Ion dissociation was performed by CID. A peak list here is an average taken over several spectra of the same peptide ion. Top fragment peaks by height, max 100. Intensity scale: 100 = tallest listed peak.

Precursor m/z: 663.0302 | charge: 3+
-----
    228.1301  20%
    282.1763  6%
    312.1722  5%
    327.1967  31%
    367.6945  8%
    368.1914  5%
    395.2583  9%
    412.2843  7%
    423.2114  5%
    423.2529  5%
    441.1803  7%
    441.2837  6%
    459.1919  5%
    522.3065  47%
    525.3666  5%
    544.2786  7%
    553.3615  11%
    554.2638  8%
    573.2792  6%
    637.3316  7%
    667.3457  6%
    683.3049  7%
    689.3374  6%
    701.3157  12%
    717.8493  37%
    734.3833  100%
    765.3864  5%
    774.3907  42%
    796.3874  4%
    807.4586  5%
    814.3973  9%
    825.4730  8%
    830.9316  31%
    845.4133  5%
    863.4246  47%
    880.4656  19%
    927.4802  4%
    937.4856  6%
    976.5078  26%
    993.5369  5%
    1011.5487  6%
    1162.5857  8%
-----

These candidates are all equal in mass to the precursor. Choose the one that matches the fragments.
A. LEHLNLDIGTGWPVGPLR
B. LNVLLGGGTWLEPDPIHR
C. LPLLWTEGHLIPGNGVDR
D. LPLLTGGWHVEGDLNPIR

Answer: B

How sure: 0.99
Assigned peaks:
734.3833 y6
522.3065 y4
863.4246 y7
774.3907 y14²⁺
717.8493 y13²⁺
830.9316 y15²⁺
327.1967 b3
976.5078 y8
228.1301 b2
880.4656 y16²⁺
553.3615 b5
1162.5857 y9
825.4730 b9
367.6945 y6²⁺
637.3316 y5
937.4856 y17²⁺
689.3374 y12²⁺
573.2792 y9-NH3²⁺
1011.5487 b10
368.1914 y6²⁺ isotope
845.4133 y7-H2O
423.2529 b4-NH3
765.3864 y14-H2O²⁺
423.2114 y7-H2O²⁺
807.4586 b9-H2O
312.1722 y2
993.5369 b10-H2O
525.3666 a5